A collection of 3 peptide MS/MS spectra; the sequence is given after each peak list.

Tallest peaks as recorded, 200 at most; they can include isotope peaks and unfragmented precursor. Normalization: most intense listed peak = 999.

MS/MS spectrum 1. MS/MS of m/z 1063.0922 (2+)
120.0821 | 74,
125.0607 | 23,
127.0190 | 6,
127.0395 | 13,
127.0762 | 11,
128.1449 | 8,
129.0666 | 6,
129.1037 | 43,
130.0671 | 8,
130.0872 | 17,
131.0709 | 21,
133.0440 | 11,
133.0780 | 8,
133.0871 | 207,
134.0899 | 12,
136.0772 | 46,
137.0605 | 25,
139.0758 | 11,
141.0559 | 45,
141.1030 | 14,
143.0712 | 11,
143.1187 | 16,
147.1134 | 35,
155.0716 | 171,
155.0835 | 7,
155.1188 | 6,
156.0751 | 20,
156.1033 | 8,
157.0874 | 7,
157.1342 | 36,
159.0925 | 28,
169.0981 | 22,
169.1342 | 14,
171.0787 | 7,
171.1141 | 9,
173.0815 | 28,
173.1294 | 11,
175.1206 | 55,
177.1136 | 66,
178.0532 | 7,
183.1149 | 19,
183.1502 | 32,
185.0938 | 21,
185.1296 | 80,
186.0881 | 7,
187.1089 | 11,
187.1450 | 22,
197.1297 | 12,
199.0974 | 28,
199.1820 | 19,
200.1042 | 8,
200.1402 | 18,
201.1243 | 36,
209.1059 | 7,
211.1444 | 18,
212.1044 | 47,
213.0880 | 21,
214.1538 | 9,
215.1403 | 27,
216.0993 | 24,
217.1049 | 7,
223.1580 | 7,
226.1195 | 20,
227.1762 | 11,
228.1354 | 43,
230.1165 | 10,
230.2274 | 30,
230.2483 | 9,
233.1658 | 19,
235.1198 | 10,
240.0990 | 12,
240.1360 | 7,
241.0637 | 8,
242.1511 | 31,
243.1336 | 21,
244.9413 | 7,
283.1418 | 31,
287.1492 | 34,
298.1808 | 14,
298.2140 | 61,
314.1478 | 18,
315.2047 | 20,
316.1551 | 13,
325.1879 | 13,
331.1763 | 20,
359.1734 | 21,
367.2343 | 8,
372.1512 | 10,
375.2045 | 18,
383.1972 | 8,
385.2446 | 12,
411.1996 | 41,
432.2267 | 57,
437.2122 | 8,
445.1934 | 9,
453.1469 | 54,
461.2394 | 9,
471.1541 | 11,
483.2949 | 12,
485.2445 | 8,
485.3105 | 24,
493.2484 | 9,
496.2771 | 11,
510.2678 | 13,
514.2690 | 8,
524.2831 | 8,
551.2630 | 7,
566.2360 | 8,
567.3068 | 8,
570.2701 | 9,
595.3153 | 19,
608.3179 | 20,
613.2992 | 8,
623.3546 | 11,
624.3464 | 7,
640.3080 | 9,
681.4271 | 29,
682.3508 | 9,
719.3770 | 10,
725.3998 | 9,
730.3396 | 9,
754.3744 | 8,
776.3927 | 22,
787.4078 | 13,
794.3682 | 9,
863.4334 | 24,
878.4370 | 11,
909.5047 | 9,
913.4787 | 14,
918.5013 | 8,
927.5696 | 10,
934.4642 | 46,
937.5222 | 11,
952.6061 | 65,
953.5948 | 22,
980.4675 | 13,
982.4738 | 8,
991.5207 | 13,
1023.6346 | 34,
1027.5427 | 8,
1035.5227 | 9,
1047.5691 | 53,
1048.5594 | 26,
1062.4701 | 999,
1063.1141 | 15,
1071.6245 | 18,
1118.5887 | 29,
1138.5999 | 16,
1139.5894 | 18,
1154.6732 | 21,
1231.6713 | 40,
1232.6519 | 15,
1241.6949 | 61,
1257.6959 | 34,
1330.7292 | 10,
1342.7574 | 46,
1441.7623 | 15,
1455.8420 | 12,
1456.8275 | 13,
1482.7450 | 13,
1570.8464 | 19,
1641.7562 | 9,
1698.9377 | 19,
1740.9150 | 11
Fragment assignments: immonium Y (136.0772) | a2 (157.1342) | b2 (185.1296) | b3 (298.2140) | b4-H2O (367.2343) | b4 (385.2446) | y3 (432.2267) | y10 2+ (524.2831) | y6 (719.3770) | y7 (776.3927) | y8 (863.4334) | y9 (934.4642) | y11 (1118.5887) | y12 (1231.6713) | y13 (1330.7292) | y14-NH3 (1441.7623) | y17 (1740.9150)
Shortlist:
  LALSPNAQVLALASGSSIHLY [strong]
Precursor error: +5.6 ppm; From protein: Transducin beta-like protein 2 (TBL2, Q9Y4P3)

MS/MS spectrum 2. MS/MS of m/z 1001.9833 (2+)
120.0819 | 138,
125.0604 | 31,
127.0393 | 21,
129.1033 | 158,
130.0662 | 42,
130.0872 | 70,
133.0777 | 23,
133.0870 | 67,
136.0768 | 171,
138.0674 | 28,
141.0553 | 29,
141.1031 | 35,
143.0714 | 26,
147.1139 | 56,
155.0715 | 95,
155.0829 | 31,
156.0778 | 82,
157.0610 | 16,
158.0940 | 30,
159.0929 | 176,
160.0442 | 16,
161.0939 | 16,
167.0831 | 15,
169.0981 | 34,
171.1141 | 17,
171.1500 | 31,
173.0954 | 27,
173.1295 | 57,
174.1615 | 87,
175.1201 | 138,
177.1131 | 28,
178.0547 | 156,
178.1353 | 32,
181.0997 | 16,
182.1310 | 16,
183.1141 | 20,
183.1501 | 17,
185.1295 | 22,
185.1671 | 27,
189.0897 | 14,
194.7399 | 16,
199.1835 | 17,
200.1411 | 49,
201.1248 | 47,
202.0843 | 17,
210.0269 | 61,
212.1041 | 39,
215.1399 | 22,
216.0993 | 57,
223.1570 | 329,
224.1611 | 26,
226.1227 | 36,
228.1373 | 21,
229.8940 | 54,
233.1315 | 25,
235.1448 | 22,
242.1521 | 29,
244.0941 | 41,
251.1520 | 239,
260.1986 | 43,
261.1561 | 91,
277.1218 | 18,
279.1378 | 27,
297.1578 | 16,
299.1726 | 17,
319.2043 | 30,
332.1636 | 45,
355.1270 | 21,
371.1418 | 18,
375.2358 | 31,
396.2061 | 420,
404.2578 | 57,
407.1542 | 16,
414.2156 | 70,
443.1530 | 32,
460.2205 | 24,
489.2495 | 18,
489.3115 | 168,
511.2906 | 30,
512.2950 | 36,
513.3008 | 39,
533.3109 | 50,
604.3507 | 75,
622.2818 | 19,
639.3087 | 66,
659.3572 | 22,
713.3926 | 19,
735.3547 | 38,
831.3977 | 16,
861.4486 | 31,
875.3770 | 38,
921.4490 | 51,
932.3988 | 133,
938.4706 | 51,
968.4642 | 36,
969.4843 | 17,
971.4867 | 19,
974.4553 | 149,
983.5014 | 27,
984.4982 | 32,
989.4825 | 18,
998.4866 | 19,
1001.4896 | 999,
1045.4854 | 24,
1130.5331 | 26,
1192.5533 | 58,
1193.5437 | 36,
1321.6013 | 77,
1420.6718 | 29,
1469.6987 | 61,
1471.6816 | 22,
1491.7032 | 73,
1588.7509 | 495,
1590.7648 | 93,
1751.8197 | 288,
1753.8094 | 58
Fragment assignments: immonium F (120.0819) | immonium Y (136.0768) | int PA-CO (141.1031) | int GP (155.0829) | y1-NH3 (158.0940) | int PA (169.0981) | int AV (171.1141) | y1 (175.1201) | a2 (223.1570) | a2 isotope (224.1611) | b2 (251.1520) | int EF (277.1218) | int YPA (332.1636) | b3-H2O (396.2061) | b3 (414.2156) | y4 (489.2495) | y7 (875.3770) | y8 (932.3988) | parent 2+ (1001.4896) | y9 (1045.4854) | y10 (1192.5533) | y11 (1321.6013) | y12 (1420.6718) | y13 (1491.7032) | y14 (1588.7509) | y15 (1751.8197)
Shortlist:
  HIYPAVEFLGPC[Carbamidomethyl]EQGER via the M+1 peak [very strong]
From protein: Nuclear factor of activated T-cells, cytoplasmic 2 (NFATC2, Q13469)

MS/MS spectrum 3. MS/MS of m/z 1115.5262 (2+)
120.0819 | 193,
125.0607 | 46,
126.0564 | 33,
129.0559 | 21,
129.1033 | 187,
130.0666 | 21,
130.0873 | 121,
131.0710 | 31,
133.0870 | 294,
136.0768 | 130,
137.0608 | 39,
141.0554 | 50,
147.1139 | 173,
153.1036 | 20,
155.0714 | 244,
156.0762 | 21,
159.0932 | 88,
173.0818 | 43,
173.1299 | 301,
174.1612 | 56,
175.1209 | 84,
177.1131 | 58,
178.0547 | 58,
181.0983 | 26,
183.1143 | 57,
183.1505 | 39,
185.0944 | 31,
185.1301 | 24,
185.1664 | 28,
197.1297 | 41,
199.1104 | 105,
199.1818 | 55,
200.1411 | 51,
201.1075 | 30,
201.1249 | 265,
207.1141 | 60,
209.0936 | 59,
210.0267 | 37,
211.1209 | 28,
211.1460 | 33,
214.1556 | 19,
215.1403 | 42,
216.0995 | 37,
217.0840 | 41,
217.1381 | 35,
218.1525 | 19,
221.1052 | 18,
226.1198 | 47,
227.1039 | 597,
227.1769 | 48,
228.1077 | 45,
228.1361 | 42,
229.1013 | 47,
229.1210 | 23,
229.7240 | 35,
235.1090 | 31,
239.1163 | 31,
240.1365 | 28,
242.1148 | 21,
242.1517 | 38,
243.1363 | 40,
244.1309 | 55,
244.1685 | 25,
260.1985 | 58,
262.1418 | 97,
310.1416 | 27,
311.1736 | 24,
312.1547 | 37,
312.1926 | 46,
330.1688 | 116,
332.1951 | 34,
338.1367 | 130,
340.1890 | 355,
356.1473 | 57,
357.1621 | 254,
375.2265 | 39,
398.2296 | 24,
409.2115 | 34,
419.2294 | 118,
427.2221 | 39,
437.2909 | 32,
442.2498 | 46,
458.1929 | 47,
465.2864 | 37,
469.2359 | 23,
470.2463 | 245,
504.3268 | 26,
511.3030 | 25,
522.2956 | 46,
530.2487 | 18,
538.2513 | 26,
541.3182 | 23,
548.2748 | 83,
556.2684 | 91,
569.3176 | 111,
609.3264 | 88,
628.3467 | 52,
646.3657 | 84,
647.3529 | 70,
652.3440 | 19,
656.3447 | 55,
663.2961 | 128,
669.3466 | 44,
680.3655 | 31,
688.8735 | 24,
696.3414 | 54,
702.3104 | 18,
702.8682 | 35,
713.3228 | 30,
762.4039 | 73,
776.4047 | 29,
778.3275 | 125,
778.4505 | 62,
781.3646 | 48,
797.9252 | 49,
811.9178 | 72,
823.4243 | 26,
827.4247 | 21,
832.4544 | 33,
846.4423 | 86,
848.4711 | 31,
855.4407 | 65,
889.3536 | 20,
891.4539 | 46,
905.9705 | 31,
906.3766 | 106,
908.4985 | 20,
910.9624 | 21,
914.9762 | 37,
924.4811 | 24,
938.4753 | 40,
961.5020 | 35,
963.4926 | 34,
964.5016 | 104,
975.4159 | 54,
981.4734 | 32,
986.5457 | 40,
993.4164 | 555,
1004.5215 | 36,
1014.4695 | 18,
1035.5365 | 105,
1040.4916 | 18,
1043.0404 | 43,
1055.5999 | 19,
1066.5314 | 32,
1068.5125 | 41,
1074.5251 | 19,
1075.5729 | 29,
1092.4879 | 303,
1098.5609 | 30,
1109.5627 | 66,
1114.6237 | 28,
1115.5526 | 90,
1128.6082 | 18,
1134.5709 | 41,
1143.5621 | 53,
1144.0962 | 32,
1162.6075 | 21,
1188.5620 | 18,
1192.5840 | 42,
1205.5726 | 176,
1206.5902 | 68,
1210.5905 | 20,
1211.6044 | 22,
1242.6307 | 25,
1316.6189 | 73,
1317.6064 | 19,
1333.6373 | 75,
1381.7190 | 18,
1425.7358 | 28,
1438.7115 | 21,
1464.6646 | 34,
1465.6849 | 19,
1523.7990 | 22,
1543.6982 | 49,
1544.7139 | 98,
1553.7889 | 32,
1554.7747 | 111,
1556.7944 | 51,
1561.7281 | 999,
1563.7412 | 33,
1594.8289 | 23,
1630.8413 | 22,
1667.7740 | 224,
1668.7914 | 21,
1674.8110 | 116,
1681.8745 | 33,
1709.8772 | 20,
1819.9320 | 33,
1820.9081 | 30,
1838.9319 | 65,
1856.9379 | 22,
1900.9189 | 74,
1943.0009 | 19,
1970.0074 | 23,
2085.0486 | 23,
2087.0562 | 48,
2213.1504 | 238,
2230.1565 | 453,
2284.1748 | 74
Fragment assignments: y1-H2O (129.1033) | y1-NH3 (130.0873) | y1 (147.1139) | a2 (173.1299) | b2-H2O (183.1143) | b2 (201.1249) | b3-H2O (312.1547) | b3 (330.1688) | y3 (332.1951) | int EPE-H2O (338.1367) | int IEP (340.1890) | int EPE (356.1473) | int PMQ (357.1621) | b4-H2O (409.2115) | y4 (419.2294) | b4 (427.2221) | int IEPE (469.2359) | int LPMQ (470.2463) | b5-H2O (538.2513) | y5 (548.2748) | b5 (556.2684) | int PMQLV (569.3176) | int PMQLVS (656.3447) | y6 (663.2961) | b6 (669.3466) | int PELPMQ (696.3414) | y7 (778.3275) | y14 2+ (781.3646) | y8-NH3 (889.3536) | y8 (906.3766) | y9-H2O (975.4159) | y9 (993.4164) | y10 (1092.4879) | y11-NH3 (1188.5620) | y11 (1205.5726) | y12-NH3 (1316.6189) | y12 (1333.6373) | y13 (1464.6646) | y14-H2O (1543.6982) | y14-NH3 (1544.7139) | y14 (1561.7281) | y15 (1674.8110) | y17 (1900.9189)
Shortlist:
  SIEPELPMQLVSQDDESGQK [very strong]
Precursor error: -4.1 ppm; From protein: Nuclear pore membrane glycoprotein 210 (NUP210, Q8TEM1)

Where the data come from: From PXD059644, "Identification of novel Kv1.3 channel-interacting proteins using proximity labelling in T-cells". Source species: Homo sapiens. Protease used: trypsin. The mass spectrometer was Q Exactive. Charge deconvolution was applied to those fragments whose charge was readable.